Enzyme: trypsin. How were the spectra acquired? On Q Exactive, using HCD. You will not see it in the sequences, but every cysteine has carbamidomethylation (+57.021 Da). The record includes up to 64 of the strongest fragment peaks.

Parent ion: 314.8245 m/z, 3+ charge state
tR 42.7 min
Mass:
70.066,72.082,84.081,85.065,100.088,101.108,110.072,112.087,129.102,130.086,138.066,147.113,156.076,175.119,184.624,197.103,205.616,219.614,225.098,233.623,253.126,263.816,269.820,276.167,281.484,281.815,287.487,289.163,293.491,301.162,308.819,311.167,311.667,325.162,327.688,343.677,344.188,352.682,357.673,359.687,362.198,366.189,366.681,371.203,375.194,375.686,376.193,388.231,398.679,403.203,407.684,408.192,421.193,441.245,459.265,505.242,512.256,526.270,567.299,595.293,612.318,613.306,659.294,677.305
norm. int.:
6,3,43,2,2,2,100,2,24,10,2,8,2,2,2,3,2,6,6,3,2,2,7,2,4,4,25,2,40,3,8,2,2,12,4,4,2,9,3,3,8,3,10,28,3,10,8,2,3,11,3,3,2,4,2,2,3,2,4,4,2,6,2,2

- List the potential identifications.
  {"HSGRPGGM[Oxidation]K": "almost certain, 99%"}

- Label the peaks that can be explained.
  110.072,imm. H
84.081,imm. K-NH3
293.491,precursor-CH4SO+++
371.203,y8-CH4SO++
129.102,y1-H2O
325.162,b7++
403.203,y8++
130.086,y1-NH3
147.113,y1
308.819,precursor-H2O+++
219.614,b4++
225.098,b2
70.066,imm. P
327.688,y7-CH4SO++
441.245,y5-CH4SO
301.162,internal SGR
398.679,b8++
408.192,y4
197.103,a2
359.687,y7++
253.126,y5++
112.087,imm. R-NH3
421.193,b4-NH3
505.242,y5
101.108,imm. K